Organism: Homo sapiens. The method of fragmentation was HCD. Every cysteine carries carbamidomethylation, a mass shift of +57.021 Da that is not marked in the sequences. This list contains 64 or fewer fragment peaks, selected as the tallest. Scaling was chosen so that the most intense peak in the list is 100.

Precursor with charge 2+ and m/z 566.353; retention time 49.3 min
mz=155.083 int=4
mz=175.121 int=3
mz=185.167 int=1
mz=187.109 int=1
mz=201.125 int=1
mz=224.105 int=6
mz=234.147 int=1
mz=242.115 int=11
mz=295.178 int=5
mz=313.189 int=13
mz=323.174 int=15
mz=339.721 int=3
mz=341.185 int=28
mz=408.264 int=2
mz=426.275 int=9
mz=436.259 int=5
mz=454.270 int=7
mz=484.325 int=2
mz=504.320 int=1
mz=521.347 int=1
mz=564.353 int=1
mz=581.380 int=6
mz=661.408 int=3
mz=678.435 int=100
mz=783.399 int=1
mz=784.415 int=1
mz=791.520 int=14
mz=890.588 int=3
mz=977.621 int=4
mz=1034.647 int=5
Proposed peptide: PGSVIPPPLVR [very high, 99%]
Molecular formula: C53H90N14O13
Monoisotopic mass: 1130.6812 Da
Intensity explained: 95%
Protein match: Transcriptional repressor p66-alpha (GATAD2A, Q86YP4)
Residues: 215-225
Taxon: Homo sapiens
Order taken from the database: P8-V10
Fragment matches:
mz=155.083 int=4 <b2>
mz=175.121 int=3 <y1>
mz=185.167 int=1 <unknown>
mz=187.109 int=1 <internal SV>
mz=201.125 int=1 <unknown>
mz=224.105 int=6 <b3-H2O>
mz=234.147 int=1 <unknown>
mz=242.115 int=11 <b3>
mz=295.178 int=5 <unknown>
mz=313.189 int=13 <a4>
mz=323.174 int=15 <b4-H2O>
mz=339.721 int=3 <y6²⁺>
mz=341.185 int=28 <b4>
mz=408.264 int=2 <unknown>
mz=426.275 int=9 <a5>
mz=436.259 int=5 <b5-H2O>
mz=454.270 int=7 <b5>
mz=484.325 int=2 <y4>
mz=504.320 int=1 <internal PPPLV>
mz=521.347 int=1 <unknown>
mz=564.353 int=1 <y5-NH3>
mz=581.380 int=6 <y5>
mz=661.408 int=3 <y6-NH3>
mz=678.435 int=100 <y6>
mz=783.399 int=1 <unknown>
mz=784.415 int=1 <unknown>
mz=791.520 int=14 <y7>
mz=890.588 int=3 <y8>
mz=977.621 int=4 <y9>
mz=1034.647 int=5 <y10>